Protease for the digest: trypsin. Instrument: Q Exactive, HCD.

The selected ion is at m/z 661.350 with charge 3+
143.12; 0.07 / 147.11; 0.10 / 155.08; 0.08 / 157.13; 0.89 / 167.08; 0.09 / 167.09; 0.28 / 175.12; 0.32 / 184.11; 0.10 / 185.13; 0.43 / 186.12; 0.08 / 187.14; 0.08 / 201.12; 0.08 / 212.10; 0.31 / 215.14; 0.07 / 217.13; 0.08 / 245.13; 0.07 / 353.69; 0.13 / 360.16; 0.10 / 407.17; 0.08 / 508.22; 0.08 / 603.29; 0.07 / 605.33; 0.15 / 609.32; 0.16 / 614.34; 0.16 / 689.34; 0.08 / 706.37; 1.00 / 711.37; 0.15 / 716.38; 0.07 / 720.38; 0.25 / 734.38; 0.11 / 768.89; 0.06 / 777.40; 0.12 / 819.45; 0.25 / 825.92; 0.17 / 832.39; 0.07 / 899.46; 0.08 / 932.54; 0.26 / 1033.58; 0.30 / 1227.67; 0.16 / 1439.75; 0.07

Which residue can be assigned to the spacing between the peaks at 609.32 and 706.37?
gap=97.05; residue=proline (P); residue mass=97.05

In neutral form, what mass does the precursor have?
The m/z less the proton mass (1.00728), all multiplied by 3, is 1981.028 Da.

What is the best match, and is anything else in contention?
AIFPNPDH(+57.02)TLLPGMFVR - probable, 90%

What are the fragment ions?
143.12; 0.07 unassigned / 147.11; 0.10 unassigned / 155.08; 0.08 int(PG) / 157.13; 0.89 a2 / 167.08; 0.09 unassigned / 167.09; 0.28 unassigned / 175.12; 0.32 y1 / 184.11; 0.10 int(PN-CO) / 185.13; 0.43 b2 / 186.12; 0.08 unassigned / 187.14; 0.08 int(TL-CO) / 201.12; 0.08 unassigned / 212.10; 0.31 int(PN) / 215.14; 0.07 int(TL) / 217.13; 0.08 int(FP-CO) / 245.13; 0.07 int(FP) / 353.69; 0.13 y6++ / 360.16; 0.10 unassigned / 407.17; 0.08 int(PDH(+57.02)) / 508.22; 0.08 int(PDH(+57.02)T) / 603.29; 0.07 unassigned / 605.33; 0.15 y10-H2O++ / 609.32; 0.16 y5 / 614.34; 0.16 y10++ / 689.34; 0.08 y6-NH3 / 706.37; 1.00 y6 / 711.37; 0.15 y12-H2O++ / 716.38; 0.07 unassigned / 720.38; 0.25 y12++ / 734.38; 0.11 int(PDH(+57.02)TLL) / 768.89; 0.06 y13-NH3++ / 777.40; 0.12 y13++ / 819.45; 0.25 y7 / 825.92; 0.17 y14++ / 832.39; 0.07 unassigned / 899.46; 0.08 y15++ / 932.54; 0.26 y8 / 1033.58; 0.30 y9 / 1227.67; 0.16 y10 / 1439.75; 0.07 y12